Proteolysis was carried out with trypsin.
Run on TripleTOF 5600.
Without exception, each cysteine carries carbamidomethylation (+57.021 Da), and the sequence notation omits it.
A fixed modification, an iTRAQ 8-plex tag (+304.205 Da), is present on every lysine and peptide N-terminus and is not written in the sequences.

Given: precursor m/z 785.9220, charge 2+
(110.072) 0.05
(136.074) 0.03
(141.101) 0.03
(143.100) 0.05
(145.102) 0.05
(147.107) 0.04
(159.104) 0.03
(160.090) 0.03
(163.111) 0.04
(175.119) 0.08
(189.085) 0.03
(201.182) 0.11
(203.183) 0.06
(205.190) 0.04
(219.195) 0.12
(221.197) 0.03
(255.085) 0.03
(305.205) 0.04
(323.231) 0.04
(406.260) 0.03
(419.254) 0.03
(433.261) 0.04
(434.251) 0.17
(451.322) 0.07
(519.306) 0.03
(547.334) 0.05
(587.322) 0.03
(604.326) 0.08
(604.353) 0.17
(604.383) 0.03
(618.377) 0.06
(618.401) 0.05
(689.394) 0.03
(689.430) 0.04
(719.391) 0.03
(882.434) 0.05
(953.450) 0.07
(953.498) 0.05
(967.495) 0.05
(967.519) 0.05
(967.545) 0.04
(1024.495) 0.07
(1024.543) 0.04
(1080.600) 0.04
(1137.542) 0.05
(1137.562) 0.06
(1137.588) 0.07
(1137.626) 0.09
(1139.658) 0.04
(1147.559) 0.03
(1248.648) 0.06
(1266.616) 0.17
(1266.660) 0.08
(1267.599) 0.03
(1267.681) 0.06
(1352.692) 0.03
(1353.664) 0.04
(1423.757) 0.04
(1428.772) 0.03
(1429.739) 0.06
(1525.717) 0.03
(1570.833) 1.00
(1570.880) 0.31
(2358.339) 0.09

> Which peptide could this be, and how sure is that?
1. EIAAYDIQTSR | very high

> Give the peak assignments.
175.119 → y1
604.353 → y5
882.434 → y7
1024.495 → y9
1137.588 → y10
434.251 → b1
547.334 → b2
618.377 → b3
967.495 → b6
1080.600 → b7
587.322 → y5-NH3
406.260 → a1
1570.833 → precursor
136.074 → imm Y

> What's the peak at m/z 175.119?
Ion y1 is the peak at m/z 175.119: the last residue (R), charge 1+.

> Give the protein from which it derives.
Ubiquitin thioesterase OTU (Ahy_A07g031298, A0A445C3I8), residues 116 to 126 (not unique: other genes encoding it, 2).

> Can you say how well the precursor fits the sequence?
The m/z calculates to 785.9225, so the error is -0.7 ppm.